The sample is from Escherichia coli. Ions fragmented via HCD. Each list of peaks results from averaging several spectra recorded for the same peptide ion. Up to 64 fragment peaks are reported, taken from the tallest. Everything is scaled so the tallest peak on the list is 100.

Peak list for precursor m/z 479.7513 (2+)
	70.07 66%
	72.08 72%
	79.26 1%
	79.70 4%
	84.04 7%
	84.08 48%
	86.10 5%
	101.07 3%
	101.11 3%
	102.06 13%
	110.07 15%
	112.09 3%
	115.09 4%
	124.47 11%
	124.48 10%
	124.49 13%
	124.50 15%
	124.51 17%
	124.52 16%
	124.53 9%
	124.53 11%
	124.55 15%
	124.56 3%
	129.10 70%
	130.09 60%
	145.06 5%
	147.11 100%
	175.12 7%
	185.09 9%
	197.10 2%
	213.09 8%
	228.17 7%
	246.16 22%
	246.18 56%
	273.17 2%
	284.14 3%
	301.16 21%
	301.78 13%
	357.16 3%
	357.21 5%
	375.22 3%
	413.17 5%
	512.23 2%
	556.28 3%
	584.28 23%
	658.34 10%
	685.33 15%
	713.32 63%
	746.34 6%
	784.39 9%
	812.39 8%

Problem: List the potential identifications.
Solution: SGRPGEEVK [0.99]

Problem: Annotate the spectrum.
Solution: y1 at 147.11; y2 at 246.18; y3 at 375.22; y6 at 658.34; b2 at 145.06; b3 at 301.16; b6 at 584.28; b7 at 713.32; b7(2+) at 357.16; b8 at 812.39; y1-18 at 129.10; y1-17 at 130.09; y2-18 at 228.17; y3-18 at 357.21; b3-17 at 284.14; a3 at 273.17; a6 at 556.28; a7 at 685.33; a8 at 784.39; internal PGEE at 413.17; internal PGEEV at 512.23; immonium P at 70.07; immonium V at 72.08; immonium E-18 at 84.04; immonium K-17 at 84.08; immonium K at 101.11; immonium E at 102.06; immonium R-17 at 112.09

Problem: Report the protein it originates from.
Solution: AMP nucleosidase (amn, P0AE12), residues 359 to 367.

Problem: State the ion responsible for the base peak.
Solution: The peak at m/z 147.11 is the ion y1, which here means the last residue (K), charge 1+.

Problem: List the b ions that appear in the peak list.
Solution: b2, b3, b6, b7 and b8.